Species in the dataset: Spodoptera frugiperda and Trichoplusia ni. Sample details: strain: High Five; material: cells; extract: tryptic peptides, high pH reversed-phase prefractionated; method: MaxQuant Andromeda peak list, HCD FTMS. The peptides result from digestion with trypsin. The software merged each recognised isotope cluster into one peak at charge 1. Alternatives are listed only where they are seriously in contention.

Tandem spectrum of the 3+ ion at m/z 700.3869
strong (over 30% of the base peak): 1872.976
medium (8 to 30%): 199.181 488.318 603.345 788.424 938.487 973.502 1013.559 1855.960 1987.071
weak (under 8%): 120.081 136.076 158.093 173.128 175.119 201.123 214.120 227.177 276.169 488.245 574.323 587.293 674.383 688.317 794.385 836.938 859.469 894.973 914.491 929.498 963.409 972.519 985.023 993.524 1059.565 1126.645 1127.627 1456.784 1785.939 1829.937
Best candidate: LLSLTDRDVLNANADLSIR (near certain)
Mods: none; Formula: C89H155N27O31; Intensity explained: 78%; Bond coverage: 14 of 18; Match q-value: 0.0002; Protein match: Endoplasmin (LOC113506484, A0A7E5WWA9); Protein positions: 121-139; Organism: Trichoplusia ni; Stretches of unproven order: T5-D6, R7-D8, L16-I18
Identified fragments: [(158.093, "y1-NH3"), (173.128, "int LS-CO"), (175.119, "y1"), (199.181, "a2"), (201.123, "int LS"), (227.177, "b2"), (488.318, "y4"), (603.345, "y5"), (674.383, "y6"), (788.424, "y7"), (836.938, "y15(2+)"), (859.469, "y8"), (914.491, "b8"), (973.502, "y9"), (985.023, "y18-NH3(2+)"), (993.524, "y18(2+)"), (1013.559, "b9"), (1126.645, "b10"), (1456.784, "y13"), (1785.939, "y16"), (1855.960, "y17-NH3"), (1872.976, "y17")]